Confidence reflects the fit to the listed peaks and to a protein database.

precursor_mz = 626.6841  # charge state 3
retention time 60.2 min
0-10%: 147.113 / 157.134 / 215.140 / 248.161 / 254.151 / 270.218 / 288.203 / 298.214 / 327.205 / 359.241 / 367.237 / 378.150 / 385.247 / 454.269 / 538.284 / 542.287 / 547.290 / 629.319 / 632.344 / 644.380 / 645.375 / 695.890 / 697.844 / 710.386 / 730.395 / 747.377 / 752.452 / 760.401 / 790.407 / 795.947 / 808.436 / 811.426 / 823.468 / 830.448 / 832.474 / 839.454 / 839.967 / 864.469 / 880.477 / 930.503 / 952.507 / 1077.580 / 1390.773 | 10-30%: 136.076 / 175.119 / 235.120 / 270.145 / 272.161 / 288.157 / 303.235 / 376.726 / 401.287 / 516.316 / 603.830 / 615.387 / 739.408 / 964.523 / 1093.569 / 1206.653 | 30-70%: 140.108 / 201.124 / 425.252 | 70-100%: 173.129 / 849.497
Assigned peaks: 175.119: y1 +R, 288.203: y2 +I, 401.287: y3 +I, 516.316: y4 +D, 615.387: y5 +V, 752.452: y6 +H, 376.726: y6++, 849.497: y7 +P, 425.252: y7++, 964.523: y8 +D, 1093.569: y9 +E, 547.290: y9++, 1206.653: y10 +L, 603.830: y10++, 1390.773: y11 +K[Propionyl], 695.890: y11++, 739.408: y12++ +S, 795.947: y13++ +L, 201.124: b2 +SL, 288.157: b3 +S, 832.474: y7-NH3, 538.284: y9-H2O++, 730.395: y12-H2O++, 270.145: b3-H2O, 173.129: a2, 235.120: int PH, 254.151: int SK[Propionyl]-H2O, 270.218: int K[Propionyl]L-CO, 272.161: int SK[Propionyl], 298.214: int K[Propionyl]L, 367.237: int LSK[Propionyl]-H2O, 385.247: int LSK[Propionyl], 542.287: int K[Propionyl]LED
Proposed sequence: SLSLSK[Propionyl]LEDPHVDIIR (confidence 0.90)
PTMs: propionylation on K6 | Molecular formula: C83H140N22O27 | Monoisotopic mass: 1877.0258 Da | Intensity explained: 75% | Organism: Homo sapiens | Neutral mass: 1877.030 Da

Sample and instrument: The sample material stems from Homo sapiens. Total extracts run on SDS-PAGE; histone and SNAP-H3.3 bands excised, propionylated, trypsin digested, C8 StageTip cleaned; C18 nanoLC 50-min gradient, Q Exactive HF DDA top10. Enzymatic digestion was performed using trypsin. These are HCD spectra acquired on Q Exactive HF.